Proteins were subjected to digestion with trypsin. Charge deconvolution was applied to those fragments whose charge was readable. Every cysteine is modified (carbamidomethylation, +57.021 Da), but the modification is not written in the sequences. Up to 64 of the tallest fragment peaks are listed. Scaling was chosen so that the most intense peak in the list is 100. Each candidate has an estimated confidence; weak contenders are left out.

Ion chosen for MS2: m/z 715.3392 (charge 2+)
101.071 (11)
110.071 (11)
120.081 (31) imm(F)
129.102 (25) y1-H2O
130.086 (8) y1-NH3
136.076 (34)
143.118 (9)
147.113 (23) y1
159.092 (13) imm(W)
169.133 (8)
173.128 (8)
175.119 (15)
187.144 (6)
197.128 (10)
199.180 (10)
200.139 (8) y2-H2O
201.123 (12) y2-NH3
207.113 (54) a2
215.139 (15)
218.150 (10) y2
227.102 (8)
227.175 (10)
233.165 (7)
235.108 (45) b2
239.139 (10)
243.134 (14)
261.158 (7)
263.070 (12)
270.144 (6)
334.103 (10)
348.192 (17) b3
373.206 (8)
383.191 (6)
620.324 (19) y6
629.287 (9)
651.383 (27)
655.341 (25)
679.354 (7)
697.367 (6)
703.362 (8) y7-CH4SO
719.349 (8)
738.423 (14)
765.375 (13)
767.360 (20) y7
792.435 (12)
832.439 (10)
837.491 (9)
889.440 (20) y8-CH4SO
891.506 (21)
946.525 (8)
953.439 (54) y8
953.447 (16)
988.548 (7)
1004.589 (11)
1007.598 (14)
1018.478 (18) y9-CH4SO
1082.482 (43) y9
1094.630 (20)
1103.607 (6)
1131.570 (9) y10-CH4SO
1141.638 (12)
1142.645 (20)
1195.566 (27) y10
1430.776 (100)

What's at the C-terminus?
Lysine (K)

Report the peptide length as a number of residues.
Residues: 12.

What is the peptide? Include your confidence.
SFLEWM[Oxidation]SDSIAK [very strong]

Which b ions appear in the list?
b2 and b3.

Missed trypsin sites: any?
It has none.